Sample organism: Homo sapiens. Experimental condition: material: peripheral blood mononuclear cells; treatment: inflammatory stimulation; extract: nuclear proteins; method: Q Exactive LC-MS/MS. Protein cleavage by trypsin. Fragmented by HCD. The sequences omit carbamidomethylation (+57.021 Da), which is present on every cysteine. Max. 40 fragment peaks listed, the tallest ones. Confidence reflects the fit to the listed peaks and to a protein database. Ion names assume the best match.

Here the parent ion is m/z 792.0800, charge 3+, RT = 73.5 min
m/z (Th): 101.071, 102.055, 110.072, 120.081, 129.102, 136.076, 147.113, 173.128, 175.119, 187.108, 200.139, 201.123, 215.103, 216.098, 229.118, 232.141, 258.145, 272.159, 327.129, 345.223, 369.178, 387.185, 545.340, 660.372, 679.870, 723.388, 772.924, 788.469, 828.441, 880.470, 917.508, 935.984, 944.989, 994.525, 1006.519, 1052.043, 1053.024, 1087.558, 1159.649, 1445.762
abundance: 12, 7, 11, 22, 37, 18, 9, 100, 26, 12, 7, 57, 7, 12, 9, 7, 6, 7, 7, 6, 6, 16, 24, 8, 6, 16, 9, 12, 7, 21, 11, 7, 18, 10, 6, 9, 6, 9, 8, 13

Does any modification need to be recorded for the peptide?
None to report.

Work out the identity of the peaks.
173.13 -> a2, 201.12 -> b2, 175.12 -> y1, 545.34 -> y5, 880.47 -> y16^2, 944.99 -> y17^2, 723.39 -> y13^2, 387.19 -> b4, 1445.76 -> y13, 101.07 -> Imm-Q, 216.10 -> internal SQ, 788.47 -> y7, 187.11 -> internal VS, 917.51 -> y8, 994.53 -> y18^2, 1087.56 -> y20^2, 229.12 -> internal VE, 1052.04 -> y19^2, 772.92 -> y14^2, 660.37 -> y6, 1159.65 -> y10, 935.98 -> y17-H2O^2, 272.16 -> b3, 232.14 -> y2, 102.06 -> Imm-E, 215.10 -> internal DV, 828.44 -> y15-NH3^2, 369.18 -> b4-H2O, 679.87 -> y12^2, 345.22 -> y3, 258.15 -> internal KE

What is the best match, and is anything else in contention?
SLADVESQVSAQNKEKDTVLGR
Assignment confidence: 99%

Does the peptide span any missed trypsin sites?
Yes; the enzyme missed 2, after K14 and K16.

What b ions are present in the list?
b2, b3 and b4.